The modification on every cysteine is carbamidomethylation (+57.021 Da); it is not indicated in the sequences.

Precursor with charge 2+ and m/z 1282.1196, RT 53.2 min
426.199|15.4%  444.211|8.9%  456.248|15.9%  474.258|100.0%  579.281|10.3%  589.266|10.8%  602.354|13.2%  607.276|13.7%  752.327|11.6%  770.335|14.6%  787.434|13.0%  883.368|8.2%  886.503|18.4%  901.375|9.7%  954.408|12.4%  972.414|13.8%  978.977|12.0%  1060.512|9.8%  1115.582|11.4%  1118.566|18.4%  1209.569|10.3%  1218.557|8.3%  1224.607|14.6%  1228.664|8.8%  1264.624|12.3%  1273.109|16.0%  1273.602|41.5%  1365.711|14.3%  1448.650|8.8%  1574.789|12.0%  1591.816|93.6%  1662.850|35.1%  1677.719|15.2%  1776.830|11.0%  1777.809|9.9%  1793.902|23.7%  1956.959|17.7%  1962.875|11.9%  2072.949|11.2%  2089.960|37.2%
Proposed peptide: N[+0.9840]GGTLYYMAPEHLNDVNAKPTEK
Conf.: almost certain
Competing matches: none found
Modifications: deamidation on N1; Elemental formula: C112H171N29O38S; Monoisotopic mass: 2562.2061 Da; Matched intensity: 91%; Bond coverage: 13 of 22; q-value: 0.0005; Protein's organism: Homo sapiens; Observed mass: 2562.225 Da; Residues the ladder does not order: G2-L5, P10-E11, N14-D15, N17-A18, P20-K23
Fragment assignments: 474.258 [y4] | 602.354 [y5] | 787.434 [y7] | 886.503 [y8] | 1115.582 [y10] | 1228.664 [y11] | 1365.711 [y12] | 1591.816 [y14] | 1662.850 [y15] | 1793.902 [y16] | 1956.959 [y17] | 978.977 [y17^2] | 1060.512 [y18^2] | 1224.607 [y22^2] | 444.211 [b5] | 607.276 [b6] | 770.335 [b7] | 901.375 [b8] | 972.414 [b9] | 1448.650 [b13] | 1677.719 [b15] | 2089.960 [b19] | 456.248 [y4-H2O] | 1574.789 [y14-NH3] | 1776.830 [y16-NH3] | 426.199 [b5-H2O] | 589.266 [b6-H2O] | 752.327 [b7-H2O] | 883.368 [b8-H2O] | 954.408 [b9-H2O] | 2072.949 [b19-NH3] | 579.281 [a6] | 1273.109 [precursor-H2O^2] | 1273.602 [precursor-NH3^2]

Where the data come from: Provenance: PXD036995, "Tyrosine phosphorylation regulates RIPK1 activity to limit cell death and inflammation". Material from Homo sapiens was analysed. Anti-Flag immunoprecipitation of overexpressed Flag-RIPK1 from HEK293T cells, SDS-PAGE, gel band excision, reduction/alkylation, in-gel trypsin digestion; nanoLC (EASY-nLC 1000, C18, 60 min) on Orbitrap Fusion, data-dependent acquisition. Sample details: strain: HEK293T; material: cells; genotype: overexpression of Flag-tagged human RIPK1; treatment: anti-Flag pull-down of Flag-RIPK1; extract: anti-Flag immunoprecipitate, in-gel tryptic digest. The peptides come from proteins digested with trypsin. How were the spectra acquired? On Orbitrap Fusion, using HCD.